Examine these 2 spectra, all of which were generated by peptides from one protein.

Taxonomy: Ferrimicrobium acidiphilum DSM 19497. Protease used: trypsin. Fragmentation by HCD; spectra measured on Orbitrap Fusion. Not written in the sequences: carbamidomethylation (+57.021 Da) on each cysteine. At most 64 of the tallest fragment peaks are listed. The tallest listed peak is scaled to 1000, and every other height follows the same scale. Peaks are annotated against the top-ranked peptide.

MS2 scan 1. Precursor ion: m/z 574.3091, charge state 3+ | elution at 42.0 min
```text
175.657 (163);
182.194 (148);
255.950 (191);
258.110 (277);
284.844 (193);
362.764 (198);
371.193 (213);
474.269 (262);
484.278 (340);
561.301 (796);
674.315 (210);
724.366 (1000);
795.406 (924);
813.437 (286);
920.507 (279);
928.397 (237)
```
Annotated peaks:
258.110	b3
371.193	b4
474.269	y4
484.278	b5
561.301	y5
724.366	y6
795.406	y7
813.437	b8
What it could be:
1. AGELILESLAYSAEVR, probability 99%

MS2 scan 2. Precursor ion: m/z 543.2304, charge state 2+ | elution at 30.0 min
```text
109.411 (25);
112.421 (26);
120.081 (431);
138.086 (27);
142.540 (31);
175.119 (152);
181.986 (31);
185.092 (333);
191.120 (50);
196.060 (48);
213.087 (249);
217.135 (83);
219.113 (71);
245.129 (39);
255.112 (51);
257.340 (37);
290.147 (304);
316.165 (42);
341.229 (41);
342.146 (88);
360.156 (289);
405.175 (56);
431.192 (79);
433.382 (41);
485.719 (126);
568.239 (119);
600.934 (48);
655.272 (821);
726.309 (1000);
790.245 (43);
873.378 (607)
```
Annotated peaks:
120.081	imm(F)
175.119	y1
185.092	a2
191.120	internal-FA-CO
213.087	b2
217.135	internal-PF-CO
219.113	internal-FA
245.129	internal-PF
290.147	y2
316.165	internal-PFA
342.146	b3-H2O
360.156	b3
405.175	y3
431.192	b4
485.719	y8++
568.239	y4
655.272	y5
726.309	y6
873.378	y7
What it could be:
1. DPFASYDDR, probability 99%

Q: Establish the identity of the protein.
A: Pup--protein ligase (pafA, A0A0D8FXC5).

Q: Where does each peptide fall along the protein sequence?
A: AGELILESLAYSAEVR (87-102), DPFASYDDR (441-449).

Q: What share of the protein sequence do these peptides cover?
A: Of the 457 residues in the protein, the peptides cover 25, or 5%.